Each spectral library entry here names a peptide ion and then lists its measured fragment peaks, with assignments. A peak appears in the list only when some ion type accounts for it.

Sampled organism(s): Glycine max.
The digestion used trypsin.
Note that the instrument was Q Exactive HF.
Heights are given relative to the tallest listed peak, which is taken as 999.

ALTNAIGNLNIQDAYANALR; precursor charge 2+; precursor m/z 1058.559
[157.133, 71] a2
[158.091, 53] y1-NH3
[175.119, 193] y1
[185.128, 164] b2
[186.088, 79] NA internal
[200.139, 55] NL-CO internal
[216.098, 103] TN internal
[228.134, 57] NL internal
[287.135, 231] TNA internal
[299.171, 57] NAI internal
[329.183, 51] LTN internal
[382.209, 65] b4-H2O
[383.192, 53] b4-NH3
[400.218, 80] b4
[443.262, 63] a5
[453.249, 74] b5-H2O
[471.256, 505] b5
[473.282, 82] y4
[544.323, 183] y5
[707.384, 217] y6
[778.420, 405] y7
[893.458, 232] y8
[1021.507, 354] y9
[1134.597, 220] y10
[1231.599, 71] y11-NH3
[1248.637, 480] y11
[1361.717, 228] y12
[1515.755, 72] y14-NH3
[1532.778, 999] y14
[1645.862, 298] y15
Assignment confidence: 99%

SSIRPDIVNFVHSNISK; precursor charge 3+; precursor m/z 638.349
[147.113, 378] y1
[173.128, 115] SI-CO internal
[201.123, 125] SI internal
[202.083, 95] SN internal
[214.118, 99] b4-NH3^2+
[225.099, 157] HS internal
[234.145, 327] y2
[321.130, 87] HSN-H2O internal
[339.139, 128] HSN internal
[343.186, 197] y6^2+
[347.228, 155] y3
[444.255, 156] b4
[452.224, 195] HSNI internal
[461.273, 131] y4
[548.300, 364] y5
[565.304, 86] b10^2+
[656.335, 999] b6
[667.350, 109] y6-H2O
[683.371, 103] b12^2+
[685.362, 637] y6
[726.885, 92] b13^2+
[769.421, 898] b7
[774.900, 118] b14-H2O^2+
[783.904, 128] b14^2+
[784.423, 328] y7
[868.487, 340] b8
[931.504, 91] y8
[982.530, 662] b9
[1045.534, 153] y9
[1101.596, 141] a10
[1129.595, 235] b10
[1228.657, 244] b11
Assignment confidence: 99%